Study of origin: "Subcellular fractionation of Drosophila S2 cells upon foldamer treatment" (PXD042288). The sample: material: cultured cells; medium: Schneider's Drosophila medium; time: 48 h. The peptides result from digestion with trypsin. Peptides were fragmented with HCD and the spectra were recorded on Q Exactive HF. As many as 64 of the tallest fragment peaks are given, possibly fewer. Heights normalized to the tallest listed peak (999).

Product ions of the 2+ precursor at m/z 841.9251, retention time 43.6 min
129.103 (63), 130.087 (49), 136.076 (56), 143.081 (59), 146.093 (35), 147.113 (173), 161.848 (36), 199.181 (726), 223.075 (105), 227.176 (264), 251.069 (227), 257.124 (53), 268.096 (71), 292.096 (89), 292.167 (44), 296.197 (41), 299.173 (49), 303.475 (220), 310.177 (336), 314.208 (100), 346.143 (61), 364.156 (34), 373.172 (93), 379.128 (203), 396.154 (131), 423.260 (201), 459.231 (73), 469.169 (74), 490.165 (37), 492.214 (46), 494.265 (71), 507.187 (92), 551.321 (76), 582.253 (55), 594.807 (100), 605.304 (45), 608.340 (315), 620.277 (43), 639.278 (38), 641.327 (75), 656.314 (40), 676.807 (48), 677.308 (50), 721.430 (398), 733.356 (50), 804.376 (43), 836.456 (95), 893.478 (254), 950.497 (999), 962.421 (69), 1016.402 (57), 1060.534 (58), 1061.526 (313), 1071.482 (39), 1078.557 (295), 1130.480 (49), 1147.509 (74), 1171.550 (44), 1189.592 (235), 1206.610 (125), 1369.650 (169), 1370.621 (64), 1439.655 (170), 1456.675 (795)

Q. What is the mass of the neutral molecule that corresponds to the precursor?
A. 1681.836 Da. Working: subtract the proton mass 1.00728 from the m/z, then multiply by 2.

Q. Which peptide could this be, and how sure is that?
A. IISM(diox)QQGGDLGQIYK
Est. probability: 0.90

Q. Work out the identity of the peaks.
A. y9 = 950.497 | y13 = 1456.675 | a2 = 199.181 | y6 = 721.430 | y2 = 310.177 | y5 = 608.340 | y10-NH3 = 1061.526 | y10 = 1078.557 | b2 = 227.176 | y8 = 893.478 | y11-NH3 = 1189.592 | internal SM(diox) = 251.069 | internal SM(diox)Q = 379.128 | y3 = 423.260 | y1 = 147.113 | y13-NH3 = 1439.655 | y12 = 1369.650 | y11 = 1206.610 | internal SM(diox)-CO = 223.075 | b3 = 314.208 | y11-H2O++ = 594.807 | y7 = 836.456 | internal SM(diox)QQ = 507.187 | internal M(diox)Q = 292.096 | y4 = 551.321 | b4-H2O = 459.231 | b9 = 962.421 | y1-H2O = 129.103 | internal ISM(diox)-H2O = 346.143 | y10-H2O = 1060.534 | imm(Y) = 136.076 | internal QQ = 257.124 | y12-NH3++ 13C = 677.308 | b6 = 733.356 | internal LGQ = 299.173 | y1-NH3 = 130.087 | y12-NH3++ = 676.807 | internal ISM(diox)Q = 492.214 | b5 = 605.304 | y2-H2O = 292.167 | b3-H2O = 296.197 | internal ISM(diox) = 364.156

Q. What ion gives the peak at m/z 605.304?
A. The peak at m/z 605.304 is the ion b5, which here means the first 5 residues (IISMQ), charge 1+.

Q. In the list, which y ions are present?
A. y1, y2, y3, y4, y5, y6, y7, y8, y9, y10, y11, y12 and y13.

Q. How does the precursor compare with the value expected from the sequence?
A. The error is +0.7 ppm relative to the theoretical m/z of 841.9245.